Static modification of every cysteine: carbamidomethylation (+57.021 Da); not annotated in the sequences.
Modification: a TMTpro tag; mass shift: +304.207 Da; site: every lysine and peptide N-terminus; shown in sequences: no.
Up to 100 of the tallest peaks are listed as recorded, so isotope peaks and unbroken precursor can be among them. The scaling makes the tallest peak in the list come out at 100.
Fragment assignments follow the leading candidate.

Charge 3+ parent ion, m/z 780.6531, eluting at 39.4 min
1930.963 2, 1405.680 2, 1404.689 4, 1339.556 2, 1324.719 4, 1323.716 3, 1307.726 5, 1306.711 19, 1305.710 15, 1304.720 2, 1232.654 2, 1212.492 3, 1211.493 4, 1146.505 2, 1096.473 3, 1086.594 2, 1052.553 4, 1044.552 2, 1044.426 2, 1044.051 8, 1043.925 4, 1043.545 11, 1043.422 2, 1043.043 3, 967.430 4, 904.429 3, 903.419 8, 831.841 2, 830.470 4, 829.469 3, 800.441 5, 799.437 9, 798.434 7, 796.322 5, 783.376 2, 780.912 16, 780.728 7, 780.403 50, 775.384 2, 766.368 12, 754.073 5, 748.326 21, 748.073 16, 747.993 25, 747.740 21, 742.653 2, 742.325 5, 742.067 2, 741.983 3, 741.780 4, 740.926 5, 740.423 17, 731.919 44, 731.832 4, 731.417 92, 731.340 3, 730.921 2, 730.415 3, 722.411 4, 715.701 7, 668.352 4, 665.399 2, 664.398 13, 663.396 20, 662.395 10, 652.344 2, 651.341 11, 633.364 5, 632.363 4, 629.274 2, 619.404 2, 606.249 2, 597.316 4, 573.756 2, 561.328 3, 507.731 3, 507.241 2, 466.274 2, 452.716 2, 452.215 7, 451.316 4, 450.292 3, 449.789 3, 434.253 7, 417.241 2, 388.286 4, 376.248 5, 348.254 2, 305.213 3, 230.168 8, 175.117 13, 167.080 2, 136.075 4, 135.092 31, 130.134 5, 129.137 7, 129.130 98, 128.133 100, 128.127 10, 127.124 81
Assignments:
* 127.12 = reporter ion
* 128.13 = reporter ion
* 128.13 = reporter ion
* 129.13 = reporter ion
* 129.14 = reporter ion
* 130.13 = reporter ion
* 136.08 = imm Y
* 175.12 = y1
* 305.21 = intact tag
* 417.24 = y3
* 434.25 = b1
* 452.22 = y7++
* 452.72 = y7++ iso1
* 507.24 = y8-H2O++
* 507.73 = y8-NH3++
* 573.76 = y9++
* 597.32 = b2
* 629.27 = y10-H2O++
* 651.34 = y5
* 652.34 = y5 iso1
* 668.35 = b3
* 747.99 = p-H3PO4+++
* 748.33 = p-H3PO4+++ iso1
* 766.37 = y6
* 783.38 = b4
* 796.32 = b11-H3PO4++
* 831.84 = b12-H3PO4++
* 903.42 = y7
* 904.43 = y7 iso1
* 967.43 = b6-H3PO4
* 1096.47 = b7-H3PO4
* 1146.51 = y9
* 1211.49 = b8-H3PO4
* 1212.49 = b8-H3PO4 iso1
* 1339.56 = b9-H3PO4
Call: EYADS[+79.9663]DEDQHDAYLER - 99%
Modified residues: phosphorylation on S5
Matched intensity: 45%
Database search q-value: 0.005
Residues whose order the peaks leave open: S5-E7, D8-Q9, A12-Y13, L14-E15

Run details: The study covers Homo sapiens and Bos taurus. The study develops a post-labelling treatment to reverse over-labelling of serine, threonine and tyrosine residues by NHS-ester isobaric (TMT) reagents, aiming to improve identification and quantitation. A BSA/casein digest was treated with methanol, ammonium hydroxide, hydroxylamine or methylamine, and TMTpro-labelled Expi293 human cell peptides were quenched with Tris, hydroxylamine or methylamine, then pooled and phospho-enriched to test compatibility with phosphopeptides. The sample: strain: Expi293; material: cell line tryptic peptides; treatment: pooled quench conditions; extract: phosphopeptide enriched (Zr IMAC); pooled channels: Tris, hydroxylamine, methylamine quench. Digestion of the proteins employed trypsin. Instrument = Orbitrap Ascend; fragmentation = HCD.